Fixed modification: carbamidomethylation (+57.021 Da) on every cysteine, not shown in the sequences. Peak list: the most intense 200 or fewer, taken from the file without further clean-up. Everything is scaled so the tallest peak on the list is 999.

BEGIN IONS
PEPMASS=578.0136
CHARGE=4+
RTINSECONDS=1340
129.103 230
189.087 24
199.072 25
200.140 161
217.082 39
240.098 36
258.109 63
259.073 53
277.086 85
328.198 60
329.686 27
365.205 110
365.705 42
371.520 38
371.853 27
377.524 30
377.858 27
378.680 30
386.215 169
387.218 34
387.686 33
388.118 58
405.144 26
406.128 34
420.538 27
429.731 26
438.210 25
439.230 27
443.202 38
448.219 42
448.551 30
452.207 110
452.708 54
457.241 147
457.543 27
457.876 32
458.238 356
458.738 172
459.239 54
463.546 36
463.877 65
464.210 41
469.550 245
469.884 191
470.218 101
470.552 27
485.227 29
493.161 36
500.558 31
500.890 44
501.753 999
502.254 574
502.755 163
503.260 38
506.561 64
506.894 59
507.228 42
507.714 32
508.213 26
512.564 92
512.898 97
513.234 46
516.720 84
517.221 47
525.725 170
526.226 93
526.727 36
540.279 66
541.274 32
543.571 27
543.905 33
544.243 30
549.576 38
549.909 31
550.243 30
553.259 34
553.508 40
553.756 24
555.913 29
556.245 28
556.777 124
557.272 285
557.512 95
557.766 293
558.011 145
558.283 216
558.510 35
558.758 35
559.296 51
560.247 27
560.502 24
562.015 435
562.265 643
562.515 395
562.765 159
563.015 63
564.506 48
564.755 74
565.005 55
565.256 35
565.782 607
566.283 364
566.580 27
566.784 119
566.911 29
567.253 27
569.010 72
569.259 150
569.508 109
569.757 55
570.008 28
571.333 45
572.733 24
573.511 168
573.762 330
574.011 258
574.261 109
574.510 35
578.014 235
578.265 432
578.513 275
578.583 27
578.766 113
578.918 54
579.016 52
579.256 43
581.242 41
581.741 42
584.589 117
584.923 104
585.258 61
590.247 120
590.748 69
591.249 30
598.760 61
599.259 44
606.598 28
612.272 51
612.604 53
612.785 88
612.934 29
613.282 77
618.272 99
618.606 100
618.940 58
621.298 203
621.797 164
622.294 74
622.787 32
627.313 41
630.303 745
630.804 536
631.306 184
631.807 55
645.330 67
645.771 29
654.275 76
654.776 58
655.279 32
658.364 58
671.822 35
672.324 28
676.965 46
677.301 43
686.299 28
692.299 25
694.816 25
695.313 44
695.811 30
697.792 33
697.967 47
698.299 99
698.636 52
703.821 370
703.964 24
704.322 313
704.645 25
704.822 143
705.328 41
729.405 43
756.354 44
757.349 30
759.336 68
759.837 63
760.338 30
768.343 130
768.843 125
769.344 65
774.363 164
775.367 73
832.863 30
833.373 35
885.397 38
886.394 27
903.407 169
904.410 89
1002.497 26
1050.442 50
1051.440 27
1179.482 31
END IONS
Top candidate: AKQETSEEM[+15.9949]EQSGEASGKPNR (prob. 0.99)
Modified residues: oxidation on M9
Elemental formula: C90H149N29O40S
Monoisotopic mass: 2308.0237 Da
Error: +0.7 ppm
Share of listed intensity explained: 79%
Bonds covered: 15 of 20
Protein's organism: Homo sapiens
Residues the ladder does not order: A1-K2, G13-E14, G17-K18, P19-R21
Matched peaks:
501.75  y10++
630.30  y12++
562.27  prec-CH4SO++++ isotope
565.78  y11++
502.25  y10++ isotope
630.80  y12++ isotope
562.02  prec-CH4SO++++
578.27  prec++++ isotope
562.52  prec-CH4SO++++ 2nd isotope
703.82  y13++
566.28  y11++ isotope
458.24  y9++
573.76  prec-NH3++++
704.32  y13++ isotope
557.27  y11-NH3++
578.51  prec++++ 2nd isotope
574.01  prec-NH3++++ isotope
469.55  y13+++
578.01  prec++++
621.30  y12-H2O++
469.88  y13+++ isotope
631.31  y12++ 2nd isotope
458.74  y9++ isotope
525.73  b9++
903.41  b8
386.22  y3
573.51  prec-H2O++++
621.80  y12-H2O++ isotope
774.36  b7
502.76  y10++ 2nd isotope
200.14  b2
562.77  prec-CH4SO++++ 3rd isotope
457.24  b4
704.82  y13++ 2nd isotope
768.34  y14++
768.84  y14++ isotope
556.78  y11-H2O++
590.25  b10++
566.78  y11++ 2nd isotope
584.59  y16+++
578.77  prec++++ 3rd isotope
365.21  y7++
452.21  b8++
574.26  prec-NH3++++ 2nd isotope
584.92  y16+++ isotope
470.22  y13+++ 2nd isotope
618.61  y17+++ isotope
618.27  y17+++
512.90  y14+++ isotope
526.23  b9++ isotope
512.56  y14+++
904.41  b8 isotope
277.09  internal-EM[+15.9949]
516.72  b9-H2O++
654.28  b11++
622.29  y12-H2O++ 2nd isotope
775.37  b7 isotope
590.75  b10++ isotope
759.34  y14-H2O++
540.28  b5-H2O
769.34  y14++ 2nd isotope
759.84  y14-H2O++ isotope
258.11  internal-QE
585.26  y16+++ 2nd isotope
328.20  b3
658.36  y6
618.94  y17+++ 2nd isotope
654.78  b11++ isotope
388.12  internal-EEM[+15.9949]-H2O
631.81  y12++ 3rd isotope
452.71  b8++ isotope
459.24  y9++ 2nd isotope
259.07  internal-EM[+15.9949]-H2O
1050.44  b9
517.22  b9-H2O++ isotope
513.23  y14+++ 2nd isotope
571.33  y5
756.35  b7-H2O
695.31  y13-NH3++
729.41  y7
581.74  b10-H2O++ isotope
365.71  y7++ isotope
705.33  y13++ 3rd isotope
581.24  b10-H2O++
627.31  b6-H2O
217.08  internal-SE
443.20  b8-H2O++
885.40  b8-H2O
503.26  y10++ 3rd isotope
240.10  internal-QE-H2O
526.73  b9++ 2nd isotope
493.16  internal-SEEM[+15.9949]
671.82  y13-CH4SO++
574.51  prec-NH3++++ 3rd isotope
387.22  y3 isotope
406.13  internal-EEM[+15.9949]
697.79  b12++
387.69  b7++
655.28  b11++ 2nd isotope
1179.48  b10
377.52  y11+++
760.34  y14-H2O++ 2nd isotope
695.81  y13-NH3++ isotope
832.86  y15++
591.25  b10++ 2nd isotope
378.68  b7-H2O++
672.32  y13-CH4SO++ isotope
420.54  y12+++
439.23  b4-H2O
377.86  y11+++ isotope
329.69  y6++
470.55  y13+++ 3rd isotope
1051.44  b9 isotope
886.39  b8-H2O isotope
1002.50  y10
405.14  internal-M[+15.9949]EQ
694.82  y13-H2O++
199.07  internal-SE-H2O
189.09  internal-TS

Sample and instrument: Organism: Homo sapiens. Proteolysis: trypsin. The fragmentation method was HCD.